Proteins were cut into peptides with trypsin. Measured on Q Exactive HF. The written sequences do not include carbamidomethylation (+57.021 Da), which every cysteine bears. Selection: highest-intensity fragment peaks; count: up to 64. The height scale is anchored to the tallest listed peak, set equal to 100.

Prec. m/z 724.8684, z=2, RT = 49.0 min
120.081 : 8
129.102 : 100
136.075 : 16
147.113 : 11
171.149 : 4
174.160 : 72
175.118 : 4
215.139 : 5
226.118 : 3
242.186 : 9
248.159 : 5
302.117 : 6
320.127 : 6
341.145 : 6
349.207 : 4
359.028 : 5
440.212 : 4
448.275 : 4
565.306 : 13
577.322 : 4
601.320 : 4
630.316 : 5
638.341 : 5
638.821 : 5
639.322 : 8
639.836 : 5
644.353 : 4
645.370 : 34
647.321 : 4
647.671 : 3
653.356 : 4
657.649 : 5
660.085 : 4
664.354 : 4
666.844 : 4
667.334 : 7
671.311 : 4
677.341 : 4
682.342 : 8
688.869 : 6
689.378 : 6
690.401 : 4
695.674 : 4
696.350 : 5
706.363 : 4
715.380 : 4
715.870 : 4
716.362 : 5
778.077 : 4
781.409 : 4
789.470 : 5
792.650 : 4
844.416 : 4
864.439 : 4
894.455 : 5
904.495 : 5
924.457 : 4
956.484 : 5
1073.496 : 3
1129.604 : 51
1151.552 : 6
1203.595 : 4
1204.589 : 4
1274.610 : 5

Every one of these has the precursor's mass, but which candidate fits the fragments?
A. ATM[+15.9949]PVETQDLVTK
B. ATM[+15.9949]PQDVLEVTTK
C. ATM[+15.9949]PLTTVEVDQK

ATM[+15.9949]PQDVLEVTTK (B). b and y ions matched to peaks: 6 for A, 12 for B and 5 for C.

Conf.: secure, 99%
Peak identities: y1-H2O = 129.10, y1 = 147.11, y2 = 248.16, b3-H2O = 302.12, b3 = 320.13, int PQD = 341.15, y3 = 349.21, int PQDV = 440.21, y4 = 448.28, y10++ = 565.31, y5 = 577.32, y11-NH3++ = 630.32, y11++ = 638.82, int PQDVLE = 682.34, y6 = 690.40, y7 = 789.47, y8 = 904.50, y10 = 1129.60